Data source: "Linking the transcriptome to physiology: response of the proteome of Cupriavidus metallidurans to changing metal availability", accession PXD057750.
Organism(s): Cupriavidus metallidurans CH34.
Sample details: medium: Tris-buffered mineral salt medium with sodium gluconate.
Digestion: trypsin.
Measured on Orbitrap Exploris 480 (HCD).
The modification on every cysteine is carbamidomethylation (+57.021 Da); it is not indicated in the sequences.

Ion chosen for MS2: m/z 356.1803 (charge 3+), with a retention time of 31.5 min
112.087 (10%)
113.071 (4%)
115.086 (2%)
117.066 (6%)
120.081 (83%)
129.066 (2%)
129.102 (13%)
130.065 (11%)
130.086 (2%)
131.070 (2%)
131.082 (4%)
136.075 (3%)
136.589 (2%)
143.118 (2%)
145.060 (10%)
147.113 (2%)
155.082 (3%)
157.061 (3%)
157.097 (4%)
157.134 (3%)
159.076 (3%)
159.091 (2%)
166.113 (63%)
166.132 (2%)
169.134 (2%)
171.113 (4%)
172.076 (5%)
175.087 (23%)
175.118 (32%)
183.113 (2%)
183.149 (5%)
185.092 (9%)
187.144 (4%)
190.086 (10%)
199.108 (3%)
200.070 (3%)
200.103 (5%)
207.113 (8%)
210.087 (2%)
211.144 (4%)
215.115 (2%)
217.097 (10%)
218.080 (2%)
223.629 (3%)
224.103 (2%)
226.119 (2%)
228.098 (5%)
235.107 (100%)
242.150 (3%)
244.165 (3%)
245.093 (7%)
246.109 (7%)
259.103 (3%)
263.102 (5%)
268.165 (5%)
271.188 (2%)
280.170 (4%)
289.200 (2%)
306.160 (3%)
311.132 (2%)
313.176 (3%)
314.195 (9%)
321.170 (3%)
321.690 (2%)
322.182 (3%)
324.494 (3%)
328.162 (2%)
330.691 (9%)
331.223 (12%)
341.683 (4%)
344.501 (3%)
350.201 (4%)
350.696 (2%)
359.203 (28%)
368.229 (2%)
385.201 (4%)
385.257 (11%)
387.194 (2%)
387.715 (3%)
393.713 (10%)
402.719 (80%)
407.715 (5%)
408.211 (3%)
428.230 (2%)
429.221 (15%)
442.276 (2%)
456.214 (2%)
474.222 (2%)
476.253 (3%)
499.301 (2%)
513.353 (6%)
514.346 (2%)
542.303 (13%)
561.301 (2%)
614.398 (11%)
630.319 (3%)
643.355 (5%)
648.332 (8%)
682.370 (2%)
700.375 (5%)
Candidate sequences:
1. DFSGTLDRR (0.99)
PTMs: none
Calculated monoisotopic mass: 1065.5203 Da
Explained intensity: 66%
Bond coverage: 8 of 8
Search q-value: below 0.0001
From protein: Transcriptional regulator, PadR-like family (Rmet_3673, Q1LH31)
Identified fragments: 112.087: immonium R-NH3, 117.066: internal SG-CO, 120.081: immonium F, 131.082: internal GT-CO, 145.060: internal SG, 159.076: internal GT, 166.113: y2^2, 175.118: y1, 215.115: y3-NH3^2, 223.629: y3^2, 228.098: internal SGT-H2O, 235.107: a2, 245.093: b2-H2O, 246.109: internal SGT, 263.102: b2, 280.170: y4^2, 314.195: y2-NH3, 321.690: y5-H2O^2, 322.182: y5-NH3^2, 330.691: y5^2, 331.223: y2, 350.201: y6-H2O^2, 359.203: y6^2, 393.713: y7-H2O^2, 402.719: y7^2, 428.230: y3-H2O, 429.221: y3-NH3, 476.253: y8^2, 542.303: y4-NH3, 643.355: y5-NH3, 700.375: y6-NH3